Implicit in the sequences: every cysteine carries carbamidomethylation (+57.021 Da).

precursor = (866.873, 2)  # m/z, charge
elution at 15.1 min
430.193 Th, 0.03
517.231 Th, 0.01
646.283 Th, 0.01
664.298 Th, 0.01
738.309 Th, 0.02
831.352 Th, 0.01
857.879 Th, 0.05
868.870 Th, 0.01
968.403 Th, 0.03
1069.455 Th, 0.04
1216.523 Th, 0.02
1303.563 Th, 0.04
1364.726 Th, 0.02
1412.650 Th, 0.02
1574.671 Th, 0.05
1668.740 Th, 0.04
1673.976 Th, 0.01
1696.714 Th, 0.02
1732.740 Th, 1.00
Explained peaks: 738.309 y7+; 968.403 y9+ +TE; 1069.455 y10+ +T; 1216.523 y11+ +F; 1303.563 y12+ +S; 1574.671 y15+ +N(deam)GV; 831.352 y16++ +S; 430.193 b5+; 517.231 b6+ +S; 664.298 b7+ +F; 646.283 b7-H2O+; 857.879 parent-H2O++; 1732.740 parent+
Proposed sequence: ASN(deam)GVSFTTEGDM(ox)ASNK (fairly confident)
Formula: C69H109N19O31S | Intensity explained: 93% | Bonds covered: 7 of 16 | Neutral mass: 1731.731 Da

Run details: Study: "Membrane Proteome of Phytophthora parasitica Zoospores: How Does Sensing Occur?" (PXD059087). The biological material was derived from Phytophthora nicotianae. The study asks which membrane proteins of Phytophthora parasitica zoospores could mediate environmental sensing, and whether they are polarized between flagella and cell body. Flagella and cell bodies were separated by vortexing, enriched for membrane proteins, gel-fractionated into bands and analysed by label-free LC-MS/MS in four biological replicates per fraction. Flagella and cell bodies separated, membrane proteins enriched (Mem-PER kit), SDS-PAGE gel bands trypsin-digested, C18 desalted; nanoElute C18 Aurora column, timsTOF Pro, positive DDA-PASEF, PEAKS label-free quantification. Proteins were subjected to digestion with trypsin. Instrument = timsTOF Pro.